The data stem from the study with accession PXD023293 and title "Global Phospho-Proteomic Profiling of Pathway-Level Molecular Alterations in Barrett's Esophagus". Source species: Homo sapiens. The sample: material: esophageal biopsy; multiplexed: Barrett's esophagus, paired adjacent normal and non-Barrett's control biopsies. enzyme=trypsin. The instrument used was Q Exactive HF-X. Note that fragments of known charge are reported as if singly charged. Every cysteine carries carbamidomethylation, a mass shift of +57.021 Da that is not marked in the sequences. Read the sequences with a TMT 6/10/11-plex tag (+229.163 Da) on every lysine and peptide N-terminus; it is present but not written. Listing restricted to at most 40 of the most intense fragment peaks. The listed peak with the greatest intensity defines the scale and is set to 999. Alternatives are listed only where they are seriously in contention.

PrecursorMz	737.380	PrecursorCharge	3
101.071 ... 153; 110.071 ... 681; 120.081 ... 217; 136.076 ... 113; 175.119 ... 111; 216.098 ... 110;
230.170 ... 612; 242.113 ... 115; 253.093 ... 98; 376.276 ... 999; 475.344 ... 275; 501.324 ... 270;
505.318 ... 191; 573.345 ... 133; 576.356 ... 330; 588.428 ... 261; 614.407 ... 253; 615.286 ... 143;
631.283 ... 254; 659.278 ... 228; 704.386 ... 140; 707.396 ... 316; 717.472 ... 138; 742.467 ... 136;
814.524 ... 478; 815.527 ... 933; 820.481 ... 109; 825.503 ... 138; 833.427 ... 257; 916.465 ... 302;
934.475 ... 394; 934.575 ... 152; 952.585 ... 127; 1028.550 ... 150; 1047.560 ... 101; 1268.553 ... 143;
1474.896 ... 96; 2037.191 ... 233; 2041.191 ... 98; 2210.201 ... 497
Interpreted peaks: 101.071 -> immonium Q | 110.071 -> immonium H | 120.081 -> immonium F | 136.076 -> immonium Y | 175.119 -> y1 | 230.170 -> tag ion | 501.324 -> b3 | 614.407 -> b4 | 615.286 -> y5 | 742.467 -> b5 | 825.503 -> b6-H2O | 1268.553 -> y10
Possible peptides:
* ATVLQTVFEDYVHSSER | 90%
Calculated monoisotopic mass: 2209.1218 Da
Explained intensity: 28%
Backbone bonds with an ion: 6 of 16
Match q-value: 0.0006
From protein: ATP-dependent DNA helicase DDX31 (DDX31, Q9H8H2)
Organism: Homo sapiens
Neutral mass: 2209.118 Da
Order taken from the database: A1-V3, T6-V7, F8-V12, H13-E16